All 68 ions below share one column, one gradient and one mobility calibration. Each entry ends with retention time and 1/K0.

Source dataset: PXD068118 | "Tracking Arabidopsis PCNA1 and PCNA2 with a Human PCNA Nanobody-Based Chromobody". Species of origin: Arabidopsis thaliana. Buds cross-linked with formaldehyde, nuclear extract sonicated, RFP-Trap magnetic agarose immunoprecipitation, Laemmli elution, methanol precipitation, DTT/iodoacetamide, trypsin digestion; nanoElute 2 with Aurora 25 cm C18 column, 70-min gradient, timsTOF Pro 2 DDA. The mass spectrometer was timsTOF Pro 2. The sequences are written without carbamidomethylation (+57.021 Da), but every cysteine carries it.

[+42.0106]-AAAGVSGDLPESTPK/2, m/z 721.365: 33.4 min, 1/K0 1.015
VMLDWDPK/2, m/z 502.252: 44.4 min, 1/K0 0.839
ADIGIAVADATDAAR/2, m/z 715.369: 43.0 min, 1/K0 1.008
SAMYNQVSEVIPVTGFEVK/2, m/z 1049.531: 68.6 min, 1/K0 1.180
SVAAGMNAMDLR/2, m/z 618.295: 35.3 min, 1/K0 0.907
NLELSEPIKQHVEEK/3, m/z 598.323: 26.7 min, 1/K0 0.864
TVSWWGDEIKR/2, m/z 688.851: 41.7 min, 1/K0 0.987
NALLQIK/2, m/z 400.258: 33.6 min, 1/K0 0.765
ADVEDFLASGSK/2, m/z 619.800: 41.8 min, 1/K0 0.892
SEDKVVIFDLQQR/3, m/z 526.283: 46.6 min, 1/K0 0.760
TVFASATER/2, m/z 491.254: 17.9 min, 1/K0 0.816
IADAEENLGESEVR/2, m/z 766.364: 22.2 min, 1/K0 0.991
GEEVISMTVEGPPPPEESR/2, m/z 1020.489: 43.7 min, 1/K0 1.115
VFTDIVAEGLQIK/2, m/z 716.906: 66.9 min, 1/K0 0.993
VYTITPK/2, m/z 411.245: 19.2 min, 1/K0 0.791
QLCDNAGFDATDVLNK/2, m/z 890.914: 45.4 min, 1/K0 1.081
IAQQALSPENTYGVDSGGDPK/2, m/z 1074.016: 29.4 min, 1/K0 1.169
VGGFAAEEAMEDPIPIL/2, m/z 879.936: 78.1 min, 1/K0 1.082
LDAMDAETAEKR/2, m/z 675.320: 15.3 min, 1/K0 0.993
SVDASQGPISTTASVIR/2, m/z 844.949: 39.2 min, 1/K0 1.040
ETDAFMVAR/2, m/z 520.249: 29.0 min, 1/K0 0.825
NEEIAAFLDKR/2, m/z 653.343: 41.2 min, 1/K0 0.979
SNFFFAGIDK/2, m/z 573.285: 58.7 min, 1/K0 0.857
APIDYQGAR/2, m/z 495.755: 15.5 min, 1/K0 0.817
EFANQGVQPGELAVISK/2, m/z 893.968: 48.7 min, 1/K0 1.090
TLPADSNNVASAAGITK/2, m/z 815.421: 30.2 min, 1/K0 1.041
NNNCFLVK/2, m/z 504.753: 24.5 min, 1/K0 0.861
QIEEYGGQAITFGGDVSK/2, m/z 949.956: 42.8 min, 1/K0 1.126
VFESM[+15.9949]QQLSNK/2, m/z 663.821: 15.9 min, 1/K0 0.923
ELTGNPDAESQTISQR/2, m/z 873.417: 18.4 min, 1/K0 1.064
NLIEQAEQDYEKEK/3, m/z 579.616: 41.9 min, 1/K0 0.850
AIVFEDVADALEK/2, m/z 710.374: 68.0 min, 1/K0 0.958
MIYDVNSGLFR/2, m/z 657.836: 55.2 min, 1/K0 0.936
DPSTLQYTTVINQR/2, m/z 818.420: 39.7 min, 1/K0 1.044
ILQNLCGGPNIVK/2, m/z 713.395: 40.9 min, 1/K0 0.993
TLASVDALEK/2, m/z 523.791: 30.0 min, 1/K0 0.840
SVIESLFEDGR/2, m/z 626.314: 59.6 min, 1/K0 0.893
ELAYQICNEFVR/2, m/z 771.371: 52.3 min, 1/K0 1.005
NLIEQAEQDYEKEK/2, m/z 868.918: 41.9 min, 1/K0 1.108
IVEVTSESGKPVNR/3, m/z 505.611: 14.6 min, 1/K0 0.839
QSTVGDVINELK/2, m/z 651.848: 50.2 min, 1/K0 0.937
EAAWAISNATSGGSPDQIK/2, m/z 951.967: 39.0 min, 1/K0 1.123
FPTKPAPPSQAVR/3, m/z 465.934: 18.6 min, 1/K0 0.759
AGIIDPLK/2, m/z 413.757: 39.4 min, 1/K0 0.769
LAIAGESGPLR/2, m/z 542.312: 33.2 min, 1/K0 0.851
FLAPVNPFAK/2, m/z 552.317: 59.5 min, 1/K0 0.865
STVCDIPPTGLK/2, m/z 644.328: 31.9 min, 1/K0 0.913
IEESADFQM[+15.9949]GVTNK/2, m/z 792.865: 21.0 min, 1/K0 0.999
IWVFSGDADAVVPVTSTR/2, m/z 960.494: 68.1 min, 1/K0 1.135
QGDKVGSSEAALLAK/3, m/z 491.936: 22.6 min, 1/K0 0.808
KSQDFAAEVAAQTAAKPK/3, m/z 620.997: 25.2 min, 1/K0 0.917
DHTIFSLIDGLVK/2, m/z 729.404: 77.5 min, 1/K0 0.995
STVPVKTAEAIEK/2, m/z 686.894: 19.0 min, 1/K0 0.952
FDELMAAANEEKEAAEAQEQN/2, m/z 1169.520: 42.5 min, 1/K0 1.190
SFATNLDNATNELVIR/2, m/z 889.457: 61.8 min, 1/K0 1.078
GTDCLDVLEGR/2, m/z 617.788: 38.2 min, 1/K0 0.907
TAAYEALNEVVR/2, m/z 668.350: 44.1 min, 1/K0 0.925
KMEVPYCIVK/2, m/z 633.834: 36.2 min, 1/K0 0.934
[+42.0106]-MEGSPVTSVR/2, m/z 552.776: 32.3 min, 1/K0 0.868
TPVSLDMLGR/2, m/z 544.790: 47.8 min, 1/K0 0.851
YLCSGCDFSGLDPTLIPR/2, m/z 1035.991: 66.4 min, 1/K0 1.183
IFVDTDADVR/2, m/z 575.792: 30.1 min, 1/K0 0.870
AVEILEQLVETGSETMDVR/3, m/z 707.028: 76.7 min, 1/K0 0.943
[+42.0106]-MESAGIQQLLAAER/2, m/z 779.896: 71.0 min, 1/K0 1.080
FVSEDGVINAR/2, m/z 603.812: 26.2 min, 1/K0 0.901
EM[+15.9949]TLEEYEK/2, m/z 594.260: 17.7 min, 1/K0 0.903
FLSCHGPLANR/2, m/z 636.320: 21.9 min, 1/K0 0.923
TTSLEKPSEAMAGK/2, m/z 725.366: 15.9 min, 1/K0 0.988